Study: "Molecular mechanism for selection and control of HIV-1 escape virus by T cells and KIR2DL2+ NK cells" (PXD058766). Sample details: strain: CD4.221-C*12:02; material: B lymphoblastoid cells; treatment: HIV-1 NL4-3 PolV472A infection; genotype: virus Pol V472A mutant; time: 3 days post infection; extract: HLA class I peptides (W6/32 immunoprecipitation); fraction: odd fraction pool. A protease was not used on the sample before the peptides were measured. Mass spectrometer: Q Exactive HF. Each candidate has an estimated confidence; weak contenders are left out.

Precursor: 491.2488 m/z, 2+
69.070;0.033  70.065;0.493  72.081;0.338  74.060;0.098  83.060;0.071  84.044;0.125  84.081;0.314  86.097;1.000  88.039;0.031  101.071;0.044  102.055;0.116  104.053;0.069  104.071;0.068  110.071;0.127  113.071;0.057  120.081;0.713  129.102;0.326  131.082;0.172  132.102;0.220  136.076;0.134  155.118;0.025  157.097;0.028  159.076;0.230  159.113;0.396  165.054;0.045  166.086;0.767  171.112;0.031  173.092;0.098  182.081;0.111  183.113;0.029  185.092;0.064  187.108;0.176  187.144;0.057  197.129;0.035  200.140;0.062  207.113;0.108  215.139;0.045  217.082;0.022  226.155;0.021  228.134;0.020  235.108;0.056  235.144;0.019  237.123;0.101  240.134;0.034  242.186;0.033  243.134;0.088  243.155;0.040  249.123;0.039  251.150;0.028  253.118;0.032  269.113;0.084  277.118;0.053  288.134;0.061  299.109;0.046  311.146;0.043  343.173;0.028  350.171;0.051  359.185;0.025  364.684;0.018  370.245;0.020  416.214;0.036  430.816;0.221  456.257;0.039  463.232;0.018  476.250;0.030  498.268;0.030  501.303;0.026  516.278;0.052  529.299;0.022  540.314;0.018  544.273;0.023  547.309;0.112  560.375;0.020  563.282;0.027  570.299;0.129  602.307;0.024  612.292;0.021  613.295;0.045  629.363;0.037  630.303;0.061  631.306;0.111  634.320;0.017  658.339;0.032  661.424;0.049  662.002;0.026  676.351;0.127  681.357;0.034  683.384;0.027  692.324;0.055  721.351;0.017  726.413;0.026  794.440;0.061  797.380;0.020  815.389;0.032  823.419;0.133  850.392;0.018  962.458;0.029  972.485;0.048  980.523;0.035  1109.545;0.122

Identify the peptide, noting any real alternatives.
ASFEKASEL - 0.99

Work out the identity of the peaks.
imm. E-18 (84.044), imm. K-17 (84.081), imm. L/I (86.097), imm. E (102.055), imm. F (120.081), a2 (131.082), y1 (132.102), b2 (159.076), y2-18 (243.134), b3-18 (288.134), internal EKAS (416.214), internal FEKA (476.250), y5-18 (529.299), y5 (547.309), b5 (563.282), b6 (634.320), y6-18 (658.339), y6 (676.351), b7 (721.351), y7 (823.419), b8 (850.392)

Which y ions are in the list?
y1, y5, y6 and y7.

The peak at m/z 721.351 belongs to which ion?
m/z 721.351 represents b7, namely the first 7 residues (ASFEKAS), charge 1+.